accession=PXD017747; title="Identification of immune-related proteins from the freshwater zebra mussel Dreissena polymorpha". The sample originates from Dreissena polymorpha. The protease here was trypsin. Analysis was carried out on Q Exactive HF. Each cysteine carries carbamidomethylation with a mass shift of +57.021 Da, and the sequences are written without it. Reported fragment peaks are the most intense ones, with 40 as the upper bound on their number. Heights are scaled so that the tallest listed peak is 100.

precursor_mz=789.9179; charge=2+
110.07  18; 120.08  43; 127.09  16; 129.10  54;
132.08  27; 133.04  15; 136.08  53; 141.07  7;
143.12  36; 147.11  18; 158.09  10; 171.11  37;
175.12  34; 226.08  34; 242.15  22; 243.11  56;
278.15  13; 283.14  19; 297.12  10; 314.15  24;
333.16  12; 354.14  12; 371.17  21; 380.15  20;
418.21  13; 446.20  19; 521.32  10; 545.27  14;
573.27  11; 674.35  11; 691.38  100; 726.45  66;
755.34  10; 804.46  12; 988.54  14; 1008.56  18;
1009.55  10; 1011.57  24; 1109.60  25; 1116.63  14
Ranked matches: {"NQAGVTGFIPANYVK": "99%"}
Modified residues: none
Chemical formula: C72H111N19O21
Calculated monoisotopic mass: 1577.8202 Da
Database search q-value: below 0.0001
Protein's organism: Dreissena polymorpha
Measured neutral mass: 1577.821 Da
Residues whose order the peaks leave open: N1-Q2, G7-F8, P10-V14
Marked peaks: 691.38: y6 | 243.11: b2 | 129.10: y1-18 | 136.08: imm(Y) | 120.08: imm(F) | 226.08: b2-17 | 1109.60: y10 | 314.15: b3 | 371.17: b4 | 283.14: PAN internal | 1008.56: y9 | 147.11: y1 | 545.27: PANYV internal | 804.46: y7 | 354.14: b4-17 | 674.35: y6-17 | 297.12: b3-17